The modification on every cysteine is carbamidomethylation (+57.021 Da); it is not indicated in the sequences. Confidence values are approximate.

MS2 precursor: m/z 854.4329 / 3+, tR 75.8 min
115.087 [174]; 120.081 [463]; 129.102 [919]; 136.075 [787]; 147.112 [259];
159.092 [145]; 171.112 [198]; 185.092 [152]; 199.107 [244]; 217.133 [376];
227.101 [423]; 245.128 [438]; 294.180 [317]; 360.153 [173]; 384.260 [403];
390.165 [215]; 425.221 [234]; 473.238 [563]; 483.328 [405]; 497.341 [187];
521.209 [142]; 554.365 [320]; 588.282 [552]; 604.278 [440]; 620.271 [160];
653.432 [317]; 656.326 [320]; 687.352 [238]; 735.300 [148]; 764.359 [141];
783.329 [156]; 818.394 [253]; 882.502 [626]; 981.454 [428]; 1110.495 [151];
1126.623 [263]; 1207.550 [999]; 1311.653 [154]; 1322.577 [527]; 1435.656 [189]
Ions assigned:
| m/z | ion |
|---|---|
| 120.081 | imm(F) |
| 129.102 | a2 |
| 136.075 | imm(Y) |
| 147.112 | y1 |
| 171.112 | int VA |
| 199.107 | int PE-CO |
| 217.133 | int PF-CO |
| 227.101 | int PE |
| 245.128 | int PF |
| 294.180 | y2 |
| 360.153 | int DPF |
| 384.260 | b4 |
| 390.165 | int PEY |
| 425.221 | y3 |
| 473.238 | int DPFI |
| 483.328 | b5 |
| 521.209 | int PEYM |
| 554.365 | b6 |
| 588.282 | y4 |
| 604.278 | y9^2 |
| 620.271 | int PEYMV |
| 653.432 | b7 |
| 687.352 | y5 |
| 818.394 | y6 |
| 882.502 | b9 |
| 981.454 | y7 |
| 1110.495 | y8 |
| 1126.623 | b11 |
| 1207.550 | y9 |
| 1322.577 | y10 |
| 1435.656 | y11 |
Interpretation: GVKVVAVNDPFIDPEYMVYMFK [0.99]
Bond coverage: 16 of 21
Protein match: Glyceraldehyde-3-phosphate dehydrogenase, testis-specific (GAPDHS, O14556)
Species: Homo sapiens
Precursor neutral mass: 2560.277 Da

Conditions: The sample analysed here came from Homo sapiens. The enzyme used for digestion was trypsin. Fragmentation by HCD.